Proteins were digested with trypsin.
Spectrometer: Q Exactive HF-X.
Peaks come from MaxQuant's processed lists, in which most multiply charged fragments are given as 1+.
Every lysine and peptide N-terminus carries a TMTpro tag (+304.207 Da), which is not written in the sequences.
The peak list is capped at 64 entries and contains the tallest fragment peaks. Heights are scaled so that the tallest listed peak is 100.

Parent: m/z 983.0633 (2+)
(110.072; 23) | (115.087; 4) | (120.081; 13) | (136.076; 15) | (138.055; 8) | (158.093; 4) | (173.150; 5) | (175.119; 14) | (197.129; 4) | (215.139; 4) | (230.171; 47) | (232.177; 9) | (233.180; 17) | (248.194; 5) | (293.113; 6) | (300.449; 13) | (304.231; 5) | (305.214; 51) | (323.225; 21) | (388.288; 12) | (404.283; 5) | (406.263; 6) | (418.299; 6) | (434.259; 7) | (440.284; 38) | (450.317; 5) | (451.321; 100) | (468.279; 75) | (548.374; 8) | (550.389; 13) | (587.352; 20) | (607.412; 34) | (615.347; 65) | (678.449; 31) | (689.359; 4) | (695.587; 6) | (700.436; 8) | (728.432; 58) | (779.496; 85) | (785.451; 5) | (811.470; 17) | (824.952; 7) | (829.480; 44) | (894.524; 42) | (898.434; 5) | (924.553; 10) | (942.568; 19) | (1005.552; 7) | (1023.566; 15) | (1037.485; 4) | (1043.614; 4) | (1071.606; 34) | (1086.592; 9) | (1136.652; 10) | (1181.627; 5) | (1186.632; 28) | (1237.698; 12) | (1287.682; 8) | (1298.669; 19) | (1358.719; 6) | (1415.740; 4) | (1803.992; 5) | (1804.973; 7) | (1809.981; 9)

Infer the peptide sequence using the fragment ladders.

The precursor ion at m/z 983.0633 carries charge 2+, so its neutral mass is 1964.112 Da.

Here is the y series, read from the C-terminus and starting from water plus a proton (19.018):
y1 451.321: +432.303 = K(+304.21)
y2 550.389: +99.068 = V
y3 607.412: +57.023 = G
y4 678.449: +71.037 = A
y5 779.496: +101.047 = T
y6 894.524: +115.028 = maybe D
y7 1023.566: +129.042 = E
y8 1136.652: +113.086 = L/I
y9 1237.698: +101.046 = T
Intact peptide (MH+) less the final y ion: 727.42 = residues left unassigned

The b ions, taken from the N-terminus, build up from a proton (1.007):
b1 468.279: +467.272 = Y with the terminal +304.21
b2 615.347: +147.068 = F
b3 728.432: +113.085 = L/I
b4 829.480: +101.048 = T
b5 942.568: +113.088 = L/I
b6 1071.606: +129.038 = E
b7 1186.632: +115.026 = maybe D
b8 1287.682: +101.050 = T
b9 1358.719: +71.037 = A
b10 1415.740: +57.021 = G
Last b ion to whole peptide (MH+, less water): 531.37 = a gap consistent with K(+304.21) + V

What the steps support is YFLTLE{115.026}TAGVK; they leave the rest open. Each L may be isoleucine.

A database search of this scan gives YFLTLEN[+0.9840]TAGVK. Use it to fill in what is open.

- N[+0.9840]: calculated 115.027, observed 115.026
Peptide mass: 1964.112 Da (calculated).

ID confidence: 0.99
Assigned peaks: 120.081 imm. F, 136.076 imm. Y, 197.129 internal LT-H2O, 215.139 internal LT, 305.214 whole tag, 440.284 a1, 451.321 y1, 468.279 b1, 550.389 y2, 587.352 a2, 607.412 y3, 615.347 b2, 678.449 y4, 700.436 a3, 728.432 b3, 779.496 y5, 811.470 b4-H2O, 829.480 b4, 894.524 y6, 924.553 b5-H2O, 942.568 b5, 1005.552 y7-H2O, 1023.566 y7, 1043.614 a6, 1071.606 b6, 1136.652 y8, 1186.632 b7, 1237.698 y9, 1287.682 b8, 1358.719 b9, 1415.740 b10